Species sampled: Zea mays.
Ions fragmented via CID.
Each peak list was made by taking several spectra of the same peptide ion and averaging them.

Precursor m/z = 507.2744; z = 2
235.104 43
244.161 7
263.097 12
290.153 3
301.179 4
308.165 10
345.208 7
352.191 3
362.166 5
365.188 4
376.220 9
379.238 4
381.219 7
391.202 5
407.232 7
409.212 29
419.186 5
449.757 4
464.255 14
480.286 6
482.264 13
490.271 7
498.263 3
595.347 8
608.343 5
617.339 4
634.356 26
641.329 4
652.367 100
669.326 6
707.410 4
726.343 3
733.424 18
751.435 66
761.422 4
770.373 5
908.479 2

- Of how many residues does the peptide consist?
  9 residues.

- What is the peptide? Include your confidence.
  DFVGIHTPK (confidence 99%)

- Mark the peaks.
  y2+ at 244.161, y3+ at 345.208, y4+ at 482.264, y5+ at 595.347, y6+ at 652.367, y7+ at 751.435, y7++ at 376.220, y8++ at 449.757, b2+ at 263.097, b3+ at 362.166, b4+ at 419.186, b6+ at 669.326, b7+ at 770.373, y4-H2O+ at 464.255, y6-H2O+ at 634.356, y7-H2O+ at 733.424, a2+ at 235.104, a6+ at 641.329, prec-H2O++ at 498.263, int GIH at 308.165, int IHT at 352.191, int VGIH at 407.232, int GIHT at 409.212